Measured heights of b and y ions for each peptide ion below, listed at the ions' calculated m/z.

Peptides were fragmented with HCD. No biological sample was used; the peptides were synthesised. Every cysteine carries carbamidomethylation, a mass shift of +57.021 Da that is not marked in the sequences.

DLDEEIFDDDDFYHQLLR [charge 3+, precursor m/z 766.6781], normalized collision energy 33
175.119;56 <y(1)>
229.118;84 <b(2)>
288.203;22 <y(2)>
333.706;8 <y(5)^2>
344.145;57 <b(3)>
401.287;37 <y(3)>
415.238;9 <y(6)^2>
473.188;22 <b(4)>
488.772;10 <y(7)^2>
529.346;68 <y(4)>
546.285;11 <y(8)^2>
602.230;19 <b(5)>
603.799;21 <y(9)^2>
661.312;31 <y(10)^2>
666.405;100 <y(5)>
718.826;49 <y(11)^2>
792.360;100 <y(12)^2>
829.468;76 <y(6)>
848.902;29 <y(13)^2>
913.423;11 <y(14)^2>
976.536;48 <y(7)>
1035.458;5 <y(16)^2>
1091.563;32 <y(8)>
1206.590;30 <y(9)>
1321.617;33 <y(10)>
1436.644;62 <y(11)>
1583.713;56 <y(12)>
1696.797;5 <y(13)>

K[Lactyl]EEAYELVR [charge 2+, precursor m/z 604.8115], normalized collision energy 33
175.119;20 <y(1)>
274.187;5 <y(2)>
330.166;22 <b(2)>
387.271;10 <y(3)>
459.209;15 <b(3)>
516.314;13 <y(4)>
530.246;3 <b(4)>
679.377;28 <y(5)>
693.309;1 <b(5)>
750.414;41 <y(6)>
822.352;1 <b(6)>
879.457;100 <y(7)>
1008.500;50 <y(8)>

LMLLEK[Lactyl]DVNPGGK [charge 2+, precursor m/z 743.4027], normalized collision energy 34
147.113;11 <y(1)>
204.134;9 <y(2)>
245.132;84 <b(2)>
261.156;12 <y(3)>
358.208;100 <y(4)>
358.216;100 <b(3)>
471.300;3 <b(4)>
472.251;29 <y(5)>
564.798;4 <y(10)^2>
564.802;4 <b(9)^2>
571.320;18 <y(6)>
686.347;30 <y(7)>
886.463;35 <y(8)>
915.486;2 <b(7)>
1015.505;45 <y(9)>
1128.589;35 <y(10)>
1128.597;35 <b(9)>
1241.674;22 <y(11)>

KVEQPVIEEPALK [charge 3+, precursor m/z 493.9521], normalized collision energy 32
147.113;44 <y(1)>
228.171;4 <b(2)>
260.197;14 <y(2)>
291.666;12 <b(5)^2>
331.234;4 <y(3)>
357.213;6 <b(3)>
397.742;1 <b(7)^2>
400.232;6 <y(7)^2>
428.287;45 <y(4)>
462.263;5 <b(8)^2>
485.272;100 <b(4)>
498.292;1 <y(9)^2>
557.329;20 <y(5)>
582.325;19 <b(5)>
681.393;32 <b(6)>
686.372;43 <y(6)>
794.477;1 <b(7)>
799.456;73 <y(7)>
898.524;4 <y(8)>
1220.652;1 <b(11)>

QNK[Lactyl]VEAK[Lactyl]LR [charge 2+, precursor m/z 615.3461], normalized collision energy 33
175.119;25 <y(1)>
243.109;10 <b(2)>
288.203;10 <y(2)>
443.225;10 <b(3)>
488.319;13 <y(3)>
494.295;2 <y(7)^2>
542.293;1 <b(4)>
551.317;1 <y(8)^2>
559.356;38 <y(4)>
688.399;100 <y(5)>
787.467;72 <y(6)>
987.583;33 <y(7)>
1101.626;7 <y(8)>

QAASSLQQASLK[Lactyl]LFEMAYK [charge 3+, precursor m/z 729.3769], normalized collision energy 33
136.074;15 <immonium Y>
147.113;27 <y(1)>
200.103;21 <b(2)>
271.140;10 <b(3)>
310.176;49 <y(2)>
358.172;5 <b(4)>
381.213;31 <y(3)>
445.204;19 <b(5)>
451.228;1 <y(7)^2>
512.254;43 <y(4)>
551.286;7 <y(8)^2>
558.288;27 <b(6)>
607.828;3 <y(9)^2>
641.296;37 <y(5)>
643.341;3 <b(12)^2>
686.347;23 <b(7)>
699.883;1 <b(13)^2>
788.365;91 <y(6)>
814.405;9 <b(8)>
885.442;10 <b(9)>
901.449;100 <y(7)>
903.459;18 <b(16)^2>
972.474;7 <b(10)>
1085.559;18 <b(11)>
1101.565;75 <y(8)>
1214.649;26 <y(9)>
1285.675;5 <b(12)>
1301.681;46 <y(10)>
1372.718;21 <y(11)>
1500.777;6 <y(12)>

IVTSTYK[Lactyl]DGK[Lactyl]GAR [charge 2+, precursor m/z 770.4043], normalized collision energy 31
175.119;100 <y(1)>
213.160;98 <b(2)>
246.156;5 <y(2)>
303.178;51 <y(3)>
314.207;23 <b(3)>
401.239;4 <b(4)>
438.233;1 <y(7)^2>
502.287;4 <b(5)>
503.294;6 <y(4)>
519.764;17 <y(8)^2>
560.315;74 <y(5)>
570.288;9 <y(9)^2>
664.328;3 <y(11)^2>
675.342;84 <y(6)>
875.458;53 <y(7)>
1037.515;3 <b(9)>
1038.521;62 <y(8)>
1139.569;36 <y(9)>
1226.601;50 <y(10)>
1327.649;82 <y(11)>
1426.717;2 <y(12)>

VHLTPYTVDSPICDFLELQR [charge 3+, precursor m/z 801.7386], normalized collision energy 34
175.119;52 <y(1)>
237.135;28 <b(2)>
303.178;26 <y(2)>
350.219;19 <b(3)>
406.719;10 <b(7)^2>
416.262;27 <y(3)>
451.266;33 <b(4)>
545.304;31 <y(4)>
605.809;4 <b(11)^2>
645.829;16 <y(10)^2>
658.388;26 <y(5)>
711.382;15 <b(6)>
805.457;39 <y(6)>
812.430;22 <b(7)>
911.499;14 <b(8)>
920.484;55 <y(7)>
1026.526;13 <b(9)>
1080.514;100 <y(8)>
1113.557;14 <b(10)>
1193.598;19 <y(9)>
1290.651;39 <y(10)>
1323.694;6 <b(12)>
1377.683;12 <y(11)>
1492.710;10 <y(12)>

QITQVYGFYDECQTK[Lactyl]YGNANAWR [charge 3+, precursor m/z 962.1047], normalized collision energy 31
175.119;74 <y(1)>
242.150;14 <b(2)>
309.161;2 <y(5)^2>
343.198;16 <b(3)>
361.198;32 <y(2)>
432.235;32 <y(3)>
471.256;9 <b(4)>
476.225;5 <y(8)^2>
546.278;24 <y(4)>
570.325;18 <b(5)>
576.283;7 <y(9)^2>
617.315;32 <y(5)>
690.836;2 <y(11)^2>
731.358;19 <y(6)>
733.388;13 <b(6)>
770.852;6 <y(12)^2>
788.380;86 <y(7)>
937.478;11 <b(8)>
951.443;100 <y(8)>
1151.559;29 <y(9)>
1157.995;3 <y(18)^2>
1170.018;3 <b(19)^2>
1207.529;8 <y(19)^2>
1252.607;26 <y(10)>
1322.082;2 <y(21)^2>
1344.611;1 <b(11)>
1380.666;6 <y(11)>
1632.700;3 <b(13)>

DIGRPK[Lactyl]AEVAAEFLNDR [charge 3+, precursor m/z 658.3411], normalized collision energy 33
175.119;78 <y(1)>
229.118;28 <b(2)>
286.140;9 <b(3)>
290.146;7 <y(2)>
404.189;35 <y(3)>
405.727;13 <b(7)^2>
442.241;12 <b(4)>
470.248;34 <b(8)^2>
517.273;47 <y(4)>
519.783;30 <b(9)^2>
555.301;18 <b(10)^2>
664.341;82 <y(5)>
739.410;6 <b(6)>
793.384;60 <y(6)>
810.447;33 <b(7)>
864.421;86 <y(7)>
872.952;37 <y(15)^2>
935.458;53 <y(8)>
939.489;100 <b(8)>
1034.526;8 <y(9)>
1038.558;31 <b(9)>
1109.595;22 <b(10)>
1180.632;10 <b(11)>
1309.675;12 <b(12)>

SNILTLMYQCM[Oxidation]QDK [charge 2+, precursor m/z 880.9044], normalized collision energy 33
147.113;5 <y(1)>
202.082;100 <b(2)>
262.140;5 <y(2)>
315.166;57 <b(3)>
390.198;5 <y(3)>
428.250;7 <b(4)>
529.298;7 <b(5)>
537.234;10 <y(4)>
642.382;3 <b(6)>
773.423;2 <b(7)>

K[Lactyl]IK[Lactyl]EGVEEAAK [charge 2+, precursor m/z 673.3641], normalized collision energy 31
147.113;42 <y(1)>
218.150;16 <y(2)>
289.187;23 <y(3)>
314.207;47 <b(2)>
418.230;14 <y(4)>
464.753;2 <b(7)^2>
514.324;27 <b(3)>
516.764;14 <y(9)^2>
547.272;15 <y(5)>
564.793;2 <b(9)^2>
573.306;5 <y(10)^2>
643.366;13 <b(4)>
646.341;6 <y(6)>
703.362;74 <y(7)>
799.456;9 <b(6)>
832.405;56 <y(8)>
928.499;6 <b(7)>
1032.521;100 <y(9)>
1057.541;3 <b(8)>
1145.605;14 <y(10)>

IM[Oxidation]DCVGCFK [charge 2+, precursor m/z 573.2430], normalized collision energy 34
147.113;95 <y(1)>
261.127;51 <b(2)>
294.181;100 <y(2)>
376.154;39 <b(3)>
511.233;77 <y(4)>